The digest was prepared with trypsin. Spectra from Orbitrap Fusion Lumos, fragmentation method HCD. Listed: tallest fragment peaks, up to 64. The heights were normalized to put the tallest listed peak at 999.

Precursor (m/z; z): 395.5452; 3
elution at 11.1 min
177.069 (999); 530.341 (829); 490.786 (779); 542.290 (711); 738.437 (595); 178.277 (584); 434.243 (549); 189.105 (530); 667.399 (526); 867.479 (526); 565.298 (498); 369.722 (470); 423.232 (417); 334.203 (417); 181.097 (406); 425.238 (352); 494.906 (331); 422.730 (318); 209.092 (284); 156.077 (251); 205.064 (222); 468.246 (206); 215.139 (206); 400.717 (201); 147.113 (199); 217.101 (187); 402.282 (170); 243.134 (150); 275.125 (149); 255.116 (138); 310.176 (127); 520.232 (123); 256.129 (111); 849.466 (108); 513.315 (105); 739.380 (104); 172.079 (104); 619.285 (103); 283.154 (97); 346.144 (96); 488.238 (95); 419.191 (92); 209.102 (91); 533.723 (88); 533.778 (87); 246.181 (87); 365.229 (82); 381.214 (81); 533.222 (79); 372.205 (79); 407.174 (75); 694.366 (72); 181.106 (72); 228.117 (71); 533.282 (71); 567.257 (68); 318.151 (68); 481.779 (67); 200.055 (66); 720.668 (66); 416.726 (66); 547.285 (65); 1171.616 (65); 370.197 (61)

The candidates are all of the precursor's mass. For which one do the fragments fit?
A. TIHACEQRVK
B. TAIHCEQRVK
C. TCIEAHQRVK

C; TCIEAHQRVK.

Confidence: high
Peaks accounted for: {"y1": 147.113, "a2": 177.069, "int CI-CO": 189.105, "b2": 205.064, "int AH": 209.102, "int IE-CO": 215.139, "int CI": 217.101, "int IE": 243.134, "y2": 246.181, "b3": 318.151, "y5++": 334.203, "int CIE": 346.144, "y6++": 369.722, "y3": 402.282, "y7-H2O++": 425.238, "y7++": 434.243, "y8-H2O++": 481.779, "y8++": 490.786, "y4-NH3": 513.315, "y4": 530.341, "y9-H2O++": 533.282, "y9-NH3++": 533.778, "y9++": 542.290, "y5": 667.399, "y6": 738.437, "y7-H2O": 849.466, "y7": 867.479}